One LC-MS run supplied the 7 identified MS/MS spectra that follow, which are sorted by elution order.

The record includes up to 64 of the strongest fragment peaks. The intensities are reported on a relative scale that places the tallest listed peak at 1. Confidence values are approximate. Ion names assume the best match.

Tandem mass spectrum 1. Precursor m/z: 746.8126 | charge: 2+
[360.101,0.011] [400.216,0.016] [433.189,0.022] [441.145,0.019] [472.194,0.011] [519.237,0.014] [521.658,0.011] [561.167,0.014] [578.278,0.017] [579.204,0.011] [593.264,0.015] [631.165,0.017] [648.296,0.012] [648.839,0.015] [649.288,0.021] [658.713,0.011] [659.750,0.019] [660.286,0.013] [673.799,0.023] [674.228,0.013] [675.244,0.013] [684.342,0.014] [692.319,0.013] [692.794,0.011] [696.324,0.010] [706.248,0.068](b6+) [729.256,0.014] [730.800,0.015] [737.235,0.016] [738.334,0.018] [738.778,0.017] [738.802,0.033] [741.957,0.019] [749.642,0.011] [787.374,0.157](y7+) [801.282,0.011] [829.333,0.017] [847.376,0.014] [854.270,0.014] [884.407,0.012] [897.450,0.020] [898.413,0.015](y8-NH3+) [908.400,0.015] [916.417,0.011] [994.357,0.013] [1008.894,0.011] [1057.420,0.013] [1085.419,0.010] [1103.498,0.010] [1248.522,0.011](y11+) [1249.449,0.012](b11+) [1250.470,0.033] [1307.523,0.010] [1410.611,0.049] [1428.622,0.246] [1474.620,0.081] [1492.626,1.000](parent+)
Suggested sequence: M[Oxidation]PM[Oxidation]DAQPC[Carbamidomethyl]TGQPK
Chance of being right: 90%
Calculated mass: 1491.6156 Da | Bond coverage: 3 of 12

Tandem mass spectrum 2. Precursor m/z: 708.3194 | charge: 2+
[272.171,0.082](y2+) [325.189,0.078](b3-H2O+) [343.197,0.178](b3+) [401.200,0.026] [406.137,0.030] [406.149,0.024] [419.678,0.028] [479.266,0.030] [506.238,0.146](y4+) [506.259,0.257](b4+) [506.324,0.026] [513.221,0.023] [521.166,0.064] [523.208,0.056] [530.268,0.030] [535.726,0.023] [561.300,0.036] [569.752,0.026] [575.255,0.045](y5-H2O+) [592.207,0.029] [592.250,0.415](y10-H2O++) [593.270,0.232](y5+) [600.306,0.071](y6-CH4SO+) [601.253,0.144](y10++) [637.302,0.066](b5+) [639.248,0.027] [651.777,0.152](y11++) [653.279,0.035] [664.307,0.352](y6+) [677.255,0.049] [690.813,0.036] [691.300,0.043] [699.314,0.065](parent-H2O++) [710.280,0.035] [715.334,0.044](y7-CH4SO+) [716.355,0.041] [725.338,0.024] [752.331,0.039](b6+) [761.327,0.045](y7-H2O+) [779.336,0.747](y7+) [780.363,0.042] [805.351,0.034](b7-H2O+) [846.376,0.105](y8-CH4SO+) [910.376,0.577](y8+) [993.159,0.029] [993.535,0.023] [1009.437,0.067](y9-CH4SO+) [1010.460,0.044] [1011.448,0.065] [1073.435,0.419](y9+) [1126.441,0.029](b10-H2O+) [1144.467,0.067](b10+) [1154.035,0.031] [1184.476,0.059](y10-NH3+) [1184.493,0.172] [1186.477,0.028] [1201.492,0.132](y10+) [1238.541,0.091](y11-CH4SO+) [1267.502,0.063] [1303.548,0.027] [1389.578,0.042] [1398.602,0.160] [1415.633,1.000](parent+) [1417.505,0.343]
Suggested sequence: LTQYMDASSM[Oxidation]PR
Chance of being right: 99%
Calculated mass: 1414.6221 Da | Bond coverage: 9 of 11

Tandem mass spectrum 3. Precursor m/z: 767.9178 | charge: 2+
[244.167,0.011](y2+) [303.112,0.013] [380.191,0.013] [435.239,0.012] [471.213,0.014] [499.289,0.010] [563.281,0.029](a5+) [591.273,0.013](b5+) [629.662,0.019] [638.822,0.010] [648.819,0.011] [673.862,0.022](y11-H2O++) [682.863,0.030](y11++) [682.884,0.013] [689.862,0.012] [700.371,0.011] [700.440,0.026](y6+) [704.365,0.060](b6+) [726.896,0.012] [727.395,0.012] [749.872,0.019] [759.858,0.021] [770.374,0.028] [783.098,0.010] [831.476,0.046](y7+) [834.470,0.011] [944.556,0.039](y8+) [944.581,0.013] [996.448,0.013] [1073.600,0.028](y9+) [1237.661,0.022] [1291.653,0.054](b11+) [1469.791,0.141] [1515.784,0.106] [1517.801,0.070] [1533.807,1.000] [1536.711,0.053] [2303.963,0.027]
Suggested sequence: LGQYEIMTQVKPK
Chance of being right: 99%
Calculated mass: 1533.8225 Da | Bond coverage: 6 of 12

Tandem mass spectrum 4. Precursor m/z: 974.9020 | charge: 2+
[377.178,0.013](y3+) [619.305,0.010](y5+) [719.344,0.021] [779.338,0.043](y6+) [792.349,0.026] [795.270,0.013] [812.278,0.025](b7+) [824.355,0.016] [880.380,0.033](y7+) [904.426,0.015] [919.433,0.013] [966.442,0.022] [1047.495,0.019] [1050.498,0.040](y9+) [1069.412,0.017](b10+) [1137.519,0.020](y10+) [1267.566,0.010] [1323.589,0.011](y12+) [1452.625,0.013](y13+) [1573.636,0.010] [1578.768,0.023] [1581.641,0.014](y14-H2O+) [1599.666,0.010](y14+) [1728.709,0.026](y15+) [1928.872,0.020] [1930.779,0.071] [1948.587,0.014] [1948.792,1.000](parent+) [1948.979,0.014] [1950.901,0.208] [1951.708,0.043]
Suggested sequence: GYEM[Oxidation]EGESGLTC[Carbamidomethyl]EIDSR
Chance of being right: 90%
Calculated mass: 1947.7826 Da | Bond coverage: 10 of 16

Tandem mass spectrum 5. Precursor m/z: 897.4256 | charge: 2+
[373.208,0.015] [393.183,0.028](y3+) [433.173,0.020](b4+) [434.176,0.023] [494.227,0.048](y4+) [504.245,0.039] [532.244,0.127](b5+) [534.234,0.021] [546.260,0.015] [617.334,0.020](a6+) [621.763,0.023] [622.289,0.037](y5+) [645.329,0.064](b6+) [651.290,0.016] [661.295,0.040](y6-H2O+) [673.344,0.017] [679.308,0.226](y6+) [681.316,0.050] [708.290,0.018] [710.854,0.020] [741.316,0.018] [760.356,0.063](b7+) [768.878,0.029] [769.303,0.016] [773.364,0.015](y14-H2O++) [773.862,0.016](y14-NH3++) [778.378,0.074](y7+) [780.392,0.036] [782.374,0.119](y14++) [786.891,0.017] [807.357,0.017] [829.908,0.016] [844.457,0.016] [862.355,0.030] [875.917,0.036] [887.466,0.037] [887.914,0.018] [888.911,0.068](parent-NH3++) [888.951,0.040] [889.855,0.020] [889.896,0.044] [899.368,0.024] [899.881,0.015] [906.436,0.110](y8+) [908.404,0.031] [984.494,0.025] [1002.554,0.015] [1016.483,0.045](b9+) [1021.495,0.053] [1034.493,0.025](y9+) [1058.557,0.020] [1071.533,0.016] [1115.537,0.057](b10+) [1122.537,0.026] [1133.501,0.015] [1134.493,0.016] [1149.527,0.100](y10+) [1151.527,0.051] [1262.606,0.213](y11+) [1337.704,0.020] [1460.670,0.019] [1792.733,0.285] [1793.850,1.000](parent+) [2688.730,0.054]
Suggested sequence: MVSDVLDQQVGQTDMK
Chance of being right: 99%
Calculated mass: 1792.8335 Da | Bond coverage: 11 of 15

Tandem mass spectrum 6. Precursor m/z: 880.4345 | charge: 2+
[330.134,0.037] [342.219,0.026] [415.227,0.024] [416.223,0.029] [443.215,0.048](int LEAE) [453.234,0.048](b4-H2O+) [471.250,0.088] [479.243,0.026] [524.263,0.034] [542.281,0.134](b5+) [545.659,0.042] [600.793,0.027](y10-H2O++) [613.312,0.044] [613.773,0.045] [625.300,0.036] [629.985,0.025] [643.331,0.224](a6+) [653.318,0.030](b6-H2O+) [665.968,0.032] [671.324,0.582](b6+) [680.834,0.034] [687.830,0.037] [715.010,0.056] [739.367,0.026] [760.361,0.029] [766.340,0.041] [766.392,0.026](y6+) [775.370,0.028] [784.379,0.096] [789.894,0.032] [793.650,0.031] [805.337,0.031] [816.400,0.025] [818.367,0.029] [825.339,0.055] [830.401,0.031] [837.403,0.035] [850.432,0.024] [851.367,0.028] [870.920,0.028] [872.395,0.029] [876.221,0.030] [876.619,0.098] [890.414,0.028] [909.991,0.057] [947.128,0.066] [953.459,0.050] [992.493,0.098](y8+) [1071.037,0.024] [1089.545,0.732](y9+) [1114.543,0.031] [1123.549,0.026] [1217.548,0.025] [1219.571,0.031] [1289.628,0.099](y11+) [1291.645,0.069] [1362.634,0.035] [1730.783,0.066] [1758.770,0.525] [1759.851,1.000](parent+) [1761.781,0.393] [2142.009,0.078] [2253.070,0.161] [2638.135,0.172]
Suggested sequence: EVLEAEPPEEYVVEK
Chance of being right: 90%
Calculated mass: 1758.8564 Da | Bond coverage: 5 of 14

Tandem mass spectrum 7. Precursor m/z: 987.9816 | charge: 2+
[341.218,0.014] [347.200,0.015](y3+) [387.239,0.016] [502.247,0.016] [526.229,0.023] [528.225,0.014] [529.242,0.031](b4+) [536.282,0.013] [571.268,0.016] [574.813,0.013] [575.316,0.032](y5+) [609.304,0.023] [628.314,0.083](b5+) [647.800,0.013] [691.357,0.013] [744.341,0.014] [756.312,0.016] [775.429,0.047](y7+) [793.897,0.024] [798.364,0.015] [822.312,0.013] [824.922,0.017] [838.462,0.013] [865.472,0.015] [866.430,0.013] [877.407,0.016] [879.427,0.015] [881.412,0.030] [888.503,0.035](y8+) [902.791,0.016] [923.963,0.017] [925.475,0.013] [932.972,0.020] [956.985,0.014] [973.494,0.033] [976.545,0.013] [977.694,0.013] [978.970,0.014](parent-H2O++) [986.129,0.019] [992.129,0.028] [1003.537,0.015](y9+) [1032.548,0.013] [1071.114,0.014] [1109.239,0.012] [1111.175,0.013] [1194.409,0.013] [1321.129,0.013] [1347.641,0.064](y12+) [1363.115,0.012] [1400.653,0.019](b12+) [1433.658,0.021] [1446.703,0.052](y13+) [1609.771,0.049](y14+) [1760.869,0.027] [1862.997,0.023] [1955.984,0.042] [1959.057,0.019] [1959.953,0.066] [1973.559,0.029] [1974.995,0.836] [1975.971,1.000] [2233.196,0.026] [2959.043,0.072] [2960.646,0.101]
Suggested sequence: AFFYVDDNDLTVDITAR
Chance of being right: 90%
Calculated mass: 1973.9371 Da | Bond coverage: 8 of 16

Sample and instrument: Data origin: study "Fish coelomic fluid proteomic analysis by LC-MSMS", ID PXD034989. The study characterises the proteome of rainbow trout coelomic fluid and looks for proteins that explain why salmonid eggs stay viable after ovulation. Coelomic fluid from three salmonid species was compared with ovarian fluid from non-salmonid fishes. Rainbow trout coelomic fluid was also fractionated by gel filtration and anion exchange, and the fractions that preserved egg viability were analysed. Sample conditions: organism: Oncorhynchus mykiss. Proteins were subjected to digestion with trypsin. Measurements were performed with timsTOF Pro as the instrument.